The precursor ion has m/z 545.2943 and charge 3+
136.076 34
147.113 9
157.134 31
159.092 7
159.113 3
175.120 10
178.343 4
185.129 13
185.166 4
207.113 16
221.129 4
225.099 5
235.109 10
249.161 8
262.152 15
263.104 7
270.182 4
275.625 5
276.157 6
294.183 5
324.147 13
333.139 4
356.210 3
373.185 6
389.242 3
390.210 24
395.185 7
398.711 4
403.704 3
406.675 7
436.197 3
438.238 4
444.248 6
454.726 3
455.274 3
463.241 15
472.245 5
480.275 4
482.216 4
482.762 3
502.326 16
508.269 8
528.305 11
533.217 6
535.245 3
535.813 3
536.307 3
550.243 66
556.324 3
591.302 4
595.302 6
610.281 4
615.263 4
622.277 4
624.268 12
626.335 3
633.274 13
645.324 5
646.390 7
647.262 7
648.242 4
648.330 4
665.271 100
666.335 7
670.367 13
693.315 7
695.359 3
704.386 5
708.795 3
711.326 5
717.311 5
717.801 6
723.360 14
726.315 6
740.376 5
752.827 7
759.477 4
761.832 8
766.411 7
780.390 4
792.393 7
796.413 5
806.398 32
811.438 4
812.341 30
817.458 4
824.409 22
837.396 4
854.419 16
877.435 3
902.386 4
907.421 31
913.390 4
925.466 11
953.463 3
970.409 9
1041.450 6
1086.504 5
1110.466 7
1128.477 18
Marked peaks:
147.11	y_1 +K
438.24	y_4 +FGS
766.41	y_7 +NTI
482.76	y_9++ +PT
356.21	b_3 +RQA
455.27	b_4 +V
556.32	b_5 +T
670.37	b_6 +N
Ranked matches:
1. RQAVTNPTNTIFGSK (prob. 0.90)
Modified residues: none; Theoretical neutral mass: 1632.8584 Da; Cleavages seen: 7 of 14; Measured neutral mass: 1632.861 Da; Residues whose order the peaks leave open: R1-A3, P7-T8, N9-I11, F12-S14
Looks chimeric with: LAWHSAGTFDC(+57.02)QSR, 3+, precursor 545.92. Ions: y_1 175.12, b_2 185.13, y_2 262.15, y_3 390.21, b_4 508.27, y_4 550.24, b_5 595.30, y_5 665.27, b_6 666.34, b_7 723.36, y_6 812.34, b_8 824.41, y_7 913.39, y_8 970.41, y_9 1041.45, b_10 1086.50, y_10 1128.48

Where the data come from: The material is from Arabidopsis thaliana. Sample details: material: whole seedlings; time: 11 days old. The proteins underwent trypsin digestion. Measured on Orbitrap Fusion Lumos (HCD).